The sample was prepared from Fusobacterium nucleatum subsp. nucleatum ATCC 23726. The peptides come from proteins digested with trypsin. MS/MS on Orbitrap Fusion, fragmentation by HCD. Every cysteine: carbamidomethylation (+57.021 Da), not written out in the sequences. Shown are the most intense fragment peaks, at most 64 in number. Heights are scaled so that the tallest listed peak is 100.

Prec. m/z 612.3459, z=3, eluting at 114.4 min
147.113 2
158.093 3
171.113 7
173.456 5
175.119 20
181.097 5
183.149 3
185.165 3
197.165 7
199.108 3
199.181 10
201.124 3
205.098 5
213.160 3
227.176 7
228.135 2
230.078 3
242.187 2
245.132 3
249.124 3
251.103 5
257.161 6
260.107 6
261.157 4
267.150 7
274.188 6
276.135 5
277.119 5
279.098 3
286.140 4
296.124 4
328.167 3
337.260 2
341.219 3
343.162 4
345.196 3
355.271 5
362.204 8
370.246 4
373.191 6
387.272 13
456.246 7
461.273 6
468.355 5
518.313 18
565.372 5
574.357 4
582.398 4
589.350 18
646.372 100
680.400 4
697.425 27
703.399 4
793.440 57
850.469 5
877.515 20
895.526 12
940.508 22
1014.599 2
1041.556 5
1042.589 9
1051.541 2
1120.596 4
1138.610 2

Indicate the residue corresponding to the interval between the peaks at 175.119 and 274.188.
Delta = 99.069; match: valine (V) (residue mass 99.068).

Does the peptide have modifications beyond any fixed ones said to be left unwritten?
No, none.

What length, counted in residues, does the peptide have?
16 amino acid residues.

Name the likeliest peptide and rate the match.
KILLNDPTFFGAMLVR
Certainty: 99%

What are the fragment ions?
158.09 -> y1-NH3, 171.11 -> internal-PT-CO, 175.12 -> y1, 181.10 -> internal-PT-H2O, 185.17 -> internal-LV-CO, 199.11 -> internal-PT, 199.18 -> internal-IL-CO, 205.10 -> internal-FG, 213.16 -> internal-LV, 227.18 -> internal-IL, 228.14 -> internal-LN, 230.08 -> internal-ND, 242.19 -> b2, 245.13 -> internal-ML, 249.12 -> internal-TF, 257.16 -> y2-NH3, 260.11 -> internal-GAM, 274.19 -> y2, 276.14 -> internal-FGA, 337.26 -> b3-H2O, 341.22 -> internal-LLN, 343.16 -> internal-LND, 355.27 -> b3, 370.25 -> y3-NH3, 373.19 -> internal-GAML, 387.27 -> y3, 456.25 -> internal-LLND, 468.36 -> b4, 518.31 -> y4, 565.37 -> b5-NH3, 582.40 -> b5, 589.35 -> y5, 646.37 -> y6, 680.40 -> b6-NH3, 697.43 -> b6, 793.44 -> y7, 877.52 -> b8-H2O, 895.53 -> b8, 940.51 -> y8, 1014.60 -> a9, 1041.56 -> y9, 1042.59 -> b9, 1120.60 -> y10-H2O, 1138.61 -> y10

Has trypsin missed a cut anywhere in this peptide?
1 left uncut: after K1.

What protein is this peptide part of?
Phosphate acetyltransferase (pta, D5RD20), residues 100 to 115.

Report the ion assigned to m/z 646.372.
m/z 646.372 is due to y6, that is, the last 6 residues (GAMLVR), charge 1+.

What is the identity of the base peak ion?
The ion observed at m/z 646.372 is y6. It represents the last 6 residues (GAMLVR), charge 1+.